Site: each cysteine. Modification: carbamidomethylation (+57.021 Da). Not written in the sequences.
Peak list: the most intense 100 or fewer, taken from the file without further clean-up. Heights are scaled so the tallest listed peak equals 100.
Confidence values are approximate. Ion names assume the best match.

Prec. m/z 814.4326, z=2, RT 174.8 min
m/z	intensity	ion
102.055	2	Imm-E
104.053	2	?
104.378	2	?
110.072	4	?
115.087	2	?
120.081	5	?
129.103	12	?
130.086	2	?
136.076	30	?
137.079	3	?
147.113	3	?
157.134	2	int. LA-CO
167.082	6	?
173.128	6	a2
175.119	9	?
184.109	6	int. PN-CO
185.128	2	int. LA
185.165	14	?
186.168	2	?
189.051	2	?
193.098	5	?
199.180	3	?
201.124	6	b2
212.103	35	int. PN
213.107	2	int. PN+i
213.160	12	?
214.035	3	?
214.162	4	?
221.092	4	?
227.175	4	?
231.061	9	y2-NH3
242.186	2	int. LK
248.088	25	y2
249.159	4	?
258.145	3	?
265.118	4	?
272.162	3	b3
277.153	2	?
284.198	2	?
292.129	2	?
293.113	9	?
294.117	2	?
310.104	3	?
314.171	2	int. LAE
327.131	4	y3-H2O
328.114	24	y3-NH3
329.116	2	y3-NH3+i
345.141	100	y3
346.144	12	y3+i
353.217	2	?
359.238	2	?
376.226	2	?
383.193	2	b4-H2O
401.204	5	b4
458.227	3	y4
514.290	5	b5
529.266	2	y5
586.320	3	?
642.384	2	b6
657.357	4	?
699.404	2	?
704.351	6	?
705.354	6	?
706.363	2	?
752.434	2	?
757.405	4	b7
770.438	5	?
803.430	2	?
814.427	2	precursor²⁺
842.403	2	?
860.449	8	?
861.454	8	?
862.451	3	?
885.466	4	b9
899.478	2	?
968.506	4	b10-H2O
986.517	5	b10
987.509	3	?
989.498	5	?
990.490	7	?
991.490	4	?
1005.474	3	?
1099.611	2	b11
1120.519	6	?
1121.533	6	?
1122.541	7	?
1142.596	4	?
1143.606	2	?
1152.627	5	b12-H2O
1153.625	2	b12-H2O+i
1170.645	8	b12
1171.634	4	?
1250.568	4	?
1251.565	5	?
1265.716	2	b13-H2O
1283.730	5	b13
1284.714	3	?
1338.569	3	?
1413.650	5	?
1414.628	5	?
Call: SLAELKDGATIAIPND
Conf.: confident
Modifications: none; Monoisotopic mass: 1626.8465 Da; Precursor error: +2.6 ppm; Intensity explained: 51%; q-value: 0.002; Protein match: Lipoprotein, YaeC family (L490_4343, A0ABR4RLN1); Measured neutral mass: 1626.851 Da; Termini: one end was not made by the enzyme; Residues whose order the peaks leave open: S1-L2, G8-A9, N15-D16

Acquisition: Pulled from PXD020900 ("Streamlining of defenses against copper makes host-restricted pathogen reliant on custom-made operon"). Species of origin: Bordetella bronchiseptica. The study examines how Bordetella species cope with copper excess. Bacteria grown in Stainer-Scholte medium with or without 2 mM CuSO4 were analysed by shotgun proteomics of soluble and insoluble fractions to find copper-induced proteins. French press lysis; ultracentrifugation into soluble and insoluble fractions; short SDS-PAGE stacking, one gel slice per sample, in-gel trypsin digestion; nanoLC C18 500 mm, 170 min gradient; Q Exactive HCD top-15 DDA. Recorded for this sample: material: cells; medium: Stainer-Scholte medium. Peptides were produced with trypsin as the protease. Instrument of acquisition: Q Exactive.